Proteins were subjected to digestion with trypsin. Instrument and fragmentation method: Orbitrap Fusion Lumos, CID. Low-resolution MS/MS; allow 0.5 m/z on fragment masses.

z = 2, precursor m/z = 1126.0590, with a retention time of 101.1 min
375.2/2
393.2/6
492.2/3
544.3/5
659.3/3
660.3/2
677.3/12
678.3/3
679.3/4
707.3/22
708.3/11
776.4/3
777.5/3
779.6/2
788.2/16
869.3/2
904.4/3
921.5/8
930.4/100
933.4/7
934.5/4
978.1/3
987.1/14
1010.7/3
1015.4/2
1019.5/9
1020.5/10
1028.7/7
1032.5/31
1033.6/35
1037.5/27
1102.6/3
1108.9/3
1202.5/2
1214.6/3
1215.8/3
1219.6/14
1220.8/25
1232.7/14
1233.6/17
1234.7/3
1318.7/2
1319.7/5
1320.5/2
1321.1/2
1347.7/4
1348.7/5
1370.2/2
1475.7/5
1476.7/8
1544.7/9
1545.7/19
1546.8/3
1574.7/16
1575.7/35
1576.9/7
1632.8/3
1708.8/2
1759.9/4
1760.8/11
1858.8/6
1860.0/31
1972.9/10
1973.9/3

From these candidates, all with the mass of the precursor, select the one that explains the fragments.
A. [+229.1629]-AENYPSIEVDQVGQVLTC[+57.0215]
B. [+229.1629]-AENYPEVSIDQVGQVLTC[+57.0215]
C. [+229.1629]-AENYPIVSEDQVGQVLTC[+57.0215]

B. Matched ions (b and y): 15 for A, 19 for B and 15 for C.

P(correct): 99%
Fragment assignments:
1032.5	b7
707.3	b4
1574.7	b12
1219.6	y11
1232.7	b9
677.3	y6
708.3	b4 isotope
1019.5	y9
1544.7	y14
933.4	b6
1858.8	b15
393.2	y3
544.3	b3
1475.7	b11
1319.7	a10
1347.7	b10
934.5	b6 isotope
679.3	a4
1759.9	b14
678.3	y6 isotope
492.2	y4
1102.6	b8-NH3
659.3	y6-H2O
904.4	y8
1214.6	b9-H2O
1015.4	b7-NH3
1318.7	y12
1202.5	y11-NH3
375.2	y3-H2O